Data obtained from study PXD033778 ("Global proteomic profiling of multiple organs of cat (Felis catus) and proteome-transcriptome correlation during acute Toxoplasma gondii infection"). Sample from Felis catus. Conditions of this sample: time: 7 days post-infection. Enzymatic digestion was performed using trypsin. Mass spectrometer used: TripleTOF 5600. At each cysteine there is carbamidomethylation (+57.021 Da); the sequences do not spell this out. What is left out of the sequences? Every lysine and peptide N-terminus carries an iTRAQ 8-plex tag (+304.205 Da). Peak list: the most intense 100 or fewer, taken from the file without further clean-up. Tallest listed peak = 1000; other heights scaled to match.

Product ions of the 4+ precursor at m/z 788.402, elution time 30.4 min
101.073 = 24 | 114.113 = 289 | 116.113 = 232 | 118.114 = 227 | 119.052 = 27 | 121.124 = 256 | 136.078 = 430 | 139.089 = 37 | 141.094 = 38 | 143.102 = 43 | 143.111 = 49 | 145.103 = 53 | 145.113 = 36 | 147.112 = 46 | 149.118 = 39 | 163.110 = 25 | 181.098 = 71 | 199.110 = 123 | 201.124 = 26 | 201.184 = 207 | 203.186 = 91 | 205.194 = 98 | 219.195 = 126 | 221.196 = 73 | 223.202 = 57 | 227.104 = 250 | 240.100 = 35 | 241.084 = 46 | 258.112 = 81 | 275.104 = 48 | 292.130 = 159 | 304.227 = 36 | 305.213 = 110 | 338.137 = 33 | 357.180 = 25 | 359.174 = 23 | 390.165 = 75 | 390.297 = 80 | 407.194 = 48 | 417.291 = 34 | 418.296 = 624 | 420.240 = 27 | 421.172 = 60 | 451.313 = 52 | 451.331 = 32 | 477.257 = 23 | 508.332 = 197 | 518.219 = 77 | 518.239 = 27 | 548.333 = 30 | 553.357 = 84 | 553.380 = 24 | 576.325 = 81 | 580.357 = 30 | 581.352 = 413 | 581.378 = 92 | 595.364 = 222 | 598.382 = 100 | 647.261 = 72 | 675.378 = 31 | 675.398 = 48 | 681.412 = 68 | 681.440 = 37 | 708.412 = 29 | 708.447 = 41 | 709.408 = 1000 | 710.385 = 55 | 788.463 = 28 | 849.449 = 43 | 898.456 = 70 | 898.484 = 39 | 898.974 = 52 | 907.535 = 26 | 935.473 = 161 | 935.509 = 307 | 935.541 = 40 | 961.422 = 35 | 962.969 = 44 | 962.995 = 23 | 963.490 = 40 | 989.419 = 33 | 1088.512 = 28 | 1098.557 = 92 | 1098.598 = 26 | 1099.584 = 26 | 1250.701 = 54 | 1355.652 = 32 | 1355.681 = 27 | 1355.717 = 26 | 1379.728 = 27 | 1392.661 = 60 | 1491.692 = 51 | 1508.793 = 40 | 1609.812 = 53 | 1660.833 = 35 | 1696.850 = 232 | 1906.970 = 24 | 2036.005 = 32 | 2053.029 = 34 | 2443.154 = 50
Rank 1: LYQPEYQEVSTEEQREEISGK
How sure: 0.99
PTMs: only the fixed ones; Theoretical neutral mass: 3149.5978 Da; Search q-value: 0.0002; Taxon: Felis catus; Residues whose order the peaks leave open: P4-E5, Q14-E17
Explained peaks: 114.113 = tag reporter, 116.113 = tag reporter, 118.114 = tag reporter, 136.078 = imm(Y), 390.165 = int. PEY, 390.297 = a1, 418.296 = b1, 451.313 = y1, 508.332 = y2, 518.219 = int. YQPE, 553.357 = a2, 581.352 = b2, 595.364 = y3, 647.261 = int. PEYQE, 681.412 = a3, 708.447 = y4, 709.408 = b3, 898.484 = y13(2+), 935.509 = b5, 962.995 = y14(2+), 963.490 = y14(2+)+i, 1098.557 = b6, 1250.701 = y8, 1355.681 = b8, 1379.728 = y9, 1508.793 = y10, 1609.812 = y11, 1696.850 = y12, 1906.970 = y14-H2O, 2036.005 = y15-NH3, 2053.029 = y15, 2443.154 = b17